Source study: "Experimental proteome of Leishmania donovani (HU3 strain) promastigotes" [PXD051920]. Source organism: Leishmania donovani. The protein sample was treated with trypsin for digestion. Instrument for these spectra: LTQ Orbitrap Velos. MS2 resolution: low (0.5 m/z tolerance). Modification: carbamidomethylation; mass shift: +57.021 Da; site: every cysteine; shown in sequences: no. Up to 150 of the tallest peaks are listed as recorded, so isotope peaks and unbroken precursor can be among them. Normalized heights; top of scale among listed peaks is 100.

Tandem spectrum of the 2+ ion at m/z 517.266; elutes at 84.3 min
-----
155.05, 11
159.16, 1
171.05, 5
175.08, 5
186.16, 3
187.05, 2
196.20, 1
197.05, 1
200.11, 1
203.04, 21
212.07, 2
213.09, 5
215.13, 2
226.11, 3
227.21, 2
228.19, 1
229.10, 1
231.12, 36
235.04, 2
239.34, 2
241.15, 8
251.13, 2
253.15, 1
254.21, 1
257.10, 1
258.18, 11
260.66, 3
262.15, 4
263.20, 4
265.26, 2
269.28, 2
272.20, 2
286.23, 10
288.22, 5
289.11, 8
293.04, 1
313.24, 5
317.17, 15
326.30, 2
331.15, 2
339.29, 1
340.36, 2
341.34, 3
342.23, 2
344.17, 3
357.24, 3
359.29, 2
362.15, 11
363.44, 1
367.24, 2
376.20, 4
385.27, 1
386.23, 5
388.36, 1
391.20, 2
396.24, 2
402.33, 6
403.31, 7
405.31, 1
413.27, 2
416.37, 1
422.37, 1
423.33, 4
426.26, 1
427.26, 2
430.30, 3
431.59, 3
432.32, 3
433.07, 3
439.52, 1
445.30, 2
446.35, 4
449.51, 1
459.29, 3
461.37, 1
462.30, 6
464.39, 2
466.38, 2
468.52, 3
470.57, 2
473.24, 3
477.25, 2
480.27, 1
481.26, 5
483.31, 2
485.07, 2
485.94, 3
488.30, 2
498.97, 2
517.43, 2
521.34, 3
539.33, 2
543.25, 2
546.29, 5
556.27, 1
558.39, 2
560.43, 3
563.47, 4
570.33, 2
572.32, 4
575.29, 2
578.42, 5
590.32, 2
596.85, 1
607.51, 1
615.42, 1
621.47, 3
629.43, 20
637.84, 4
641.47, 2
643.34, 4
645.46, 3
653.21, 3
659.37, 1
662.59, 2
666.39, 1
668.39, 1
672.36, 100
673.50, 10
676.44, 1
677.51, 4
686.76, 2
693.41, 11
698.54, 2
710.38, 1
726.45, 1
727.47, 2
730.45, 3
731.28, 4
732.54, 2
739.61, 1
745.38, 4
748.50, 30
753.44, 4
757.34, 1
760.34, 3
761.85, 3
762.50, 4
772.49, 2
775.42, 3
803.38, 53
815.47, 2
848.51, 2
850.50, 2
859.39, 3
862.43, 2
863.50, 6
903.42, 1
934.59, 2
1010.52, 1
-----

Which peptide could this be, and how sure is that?
VMMPLAESR [almost certain, 99%]

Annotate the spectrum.
175.08 y1, 203.04 a2, 213.09 b2-H2O, 231.12 b2, 262.15 y2, 344.17 b3-H2O, 362.15 b3, 391.20 y3, 459.29 b4, 462.30 y4, 572.32 b5, 575.29 y5, 643.34 b6, 672.36 y6, 673.50 y6 isotope, 772.49 b7, 803.38 y7, 859.39 b8

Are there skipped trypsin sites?
None present.